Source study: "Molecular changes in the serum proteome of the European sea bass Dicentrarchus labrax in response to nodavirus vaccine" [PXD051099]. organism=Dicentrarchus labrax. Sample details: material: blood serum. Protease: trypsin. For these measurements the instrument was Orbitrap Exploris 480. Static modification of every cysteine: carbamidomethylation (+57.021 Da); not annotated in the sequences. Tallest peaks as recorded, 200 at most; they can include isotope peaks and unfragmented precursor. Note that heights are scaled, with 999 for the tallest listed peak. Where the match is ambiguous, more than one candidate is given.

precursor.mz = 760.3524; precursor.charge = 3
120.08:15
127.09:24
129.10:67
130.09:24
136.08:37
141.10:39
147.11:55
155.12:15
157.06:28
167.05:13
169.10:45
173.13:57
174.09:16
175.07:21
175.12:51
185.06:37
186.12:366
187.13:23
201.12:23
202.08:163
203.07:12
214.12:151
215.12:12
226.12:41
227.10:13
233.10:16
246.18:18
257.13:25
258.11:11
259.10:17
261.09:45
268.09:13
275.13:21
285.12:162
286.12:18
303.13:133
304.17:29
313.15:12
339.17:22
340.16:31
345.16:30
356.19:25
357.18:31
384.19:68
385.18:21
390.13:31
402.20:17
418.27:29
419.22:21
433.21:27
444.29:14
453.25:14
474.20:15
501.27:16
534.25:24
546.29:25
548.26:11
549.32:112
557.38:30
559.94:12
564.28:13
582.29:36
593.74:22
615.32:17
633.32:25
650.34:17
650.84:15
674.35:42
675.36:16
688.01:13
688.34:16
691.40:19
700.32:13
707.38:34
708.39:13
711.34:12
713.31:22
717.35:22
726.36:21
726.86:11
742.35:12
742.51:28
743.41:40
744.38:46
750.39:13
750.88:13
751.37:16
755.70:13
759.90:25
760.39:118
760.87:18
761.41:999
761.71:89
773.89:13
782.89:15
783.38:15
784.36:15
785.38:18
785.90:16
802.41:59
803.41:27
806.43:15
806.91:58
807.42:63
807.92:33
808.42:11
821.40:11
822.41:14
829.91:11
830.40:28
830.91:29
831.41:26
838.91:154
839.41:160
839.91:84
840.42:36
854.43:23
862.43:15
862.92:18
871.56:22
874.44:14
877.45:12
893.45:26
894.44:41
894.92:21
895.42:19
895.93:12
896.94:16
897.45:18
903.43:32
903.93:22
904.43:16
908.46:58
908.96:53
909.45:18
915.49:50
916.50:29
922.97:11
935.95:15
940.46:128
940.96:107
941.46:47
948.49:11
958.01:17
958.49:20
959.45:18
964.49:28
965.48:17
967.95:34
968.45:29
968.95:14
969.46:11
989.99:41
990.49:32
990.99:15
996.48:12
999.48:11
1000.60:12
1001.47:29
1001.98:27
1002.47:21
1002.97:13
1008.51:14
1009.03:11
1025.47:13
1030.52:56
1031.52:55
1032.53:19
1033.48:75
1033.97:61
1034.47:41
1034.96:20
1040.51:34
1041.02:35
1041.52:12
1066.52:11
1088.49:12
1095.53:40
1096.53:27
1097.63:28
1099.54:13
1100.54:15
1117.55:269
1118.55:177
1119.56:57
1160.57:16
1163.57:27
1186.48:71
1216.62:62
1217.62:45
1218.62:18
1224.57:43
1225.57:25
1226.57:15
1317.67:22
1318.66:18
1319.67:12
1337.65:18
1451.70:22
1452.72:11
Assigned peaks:
| m/z | ion |
|---|---|
| 147.11 | y1 +K |
| 707.38 | y6 |
| 822.41 | y7 +D |
| 893.45 | y8 +A |
| 964.49 | y9 +A |
| 1095.53 | y10 +M |
| 1224.57 | y11 +E |
| 1337.65 | y12 +L |
| 1451.70 | y13 +N |
| 726.36 | y13 2+ |
| 838.91 | y15 2+ +PQ |
| 903.43 | y16 2+ +E |
| 967.95 | y17 2+ +E |
| 1033.48 | y18 2+ +M |
| 214.12 | b2 +NV |
| 345.16 | b3 +M |
| 474.20 | b4 +E |
| 129.10 | y1-H2O |
| 130.09 | y1-NH3 |
| 1160.57 | y11-CH4SO |
| 717.35 | y13-H2O 2+ |
| 806.91 | y15-CH4SO 2+ |
| 829.91 | y15-H2O 2+ |
| 830.40 | y15-NH3 2+ |
| 894.44 | y16-H2O 2+ |
| 894.92 | y16-NH3 2+ |
| 935.95 | y17-CH4SO 2+ |
| 959.45 | y17-NH3 2+ |
| 1001.47 | y18-CH4SO 2+ |
| 186.12 | a2 |
| 258.11 | AAD internal |
| 339.17 | NLE-H2O internal |
| 340.16 | PQN internal |
| 356.19 | QNL internal |
| 357.18 | NLE internal |
| 390.13 | MEE internal |
| 582.29 | PQNLE internal |
| 187.13 | a2 iso1 |
| 215.12 | b2 iso1 |
| 708.39 | y6 iso1 |
| 726.86 | y13 2+ iso1 |
| 807.42 | y15-CH4SO 2+ iso1 |
| 807.92 | y15-CH4SO 2+ iso2 |
| 808.42 | y15-CH4SO 2+ iso3 |
| 839.41 | y15 2+ iso1 |
| 839.91 | y15 2+ iso2 |
| 840.42 | y15 2+ iso3 |
| 895.42 | y16-NH3 2+ iso1 |
| 895.93 | y16-NH3 2+ iso2 |
| 903.93 | y16 2+ iso1 |
| 904.43 | y16 2+ iso2 |
| 965.48 | y9 iso1 |
| 968.45 | y17 2+ iso1 |
| 968.95 | y17 2+ iso2 |
| 969.46 | y17 2+ iso3 |
| 1001.98 | y18-CH4SO 2+ iso1 |
| 1002.47 | y18-CH4SO 2+ iso2 |
| 1002.97 | y18-CH4SO 2+ iso3 |
| 1033.97 | y18 2+ iso1 |
| 1034.47 | y18 2+ iso2 |
| 1096.53 | y10 iso1 |
| 1225.57 | y11 iso1 |
| 1226.57 | y11 iso2 |
ID: NVMEEPQNLEMAADGRVTM(+15.99)K
Conf.: 95%
Mods: oxidation on M19
Calculated monoisotopic mass: 2278.0392 Da
Matched intensity: 31%
From protein: Biotinidase (A0A8C4ELY3)
Protein's organism: Dicentrarchus labrax
Probably mixed in: SNTVSDLQQLEER, 2+, precursor 759.87. Ions: y1 175.12, b2 202.08, b3 303.13, b4 402.20, y3 433.21, y4 546.29, y5 674.35, y6 802.41, y7 915.49, y8 1030.52, y9 1117.55, y10 1216.62, y11 1317.67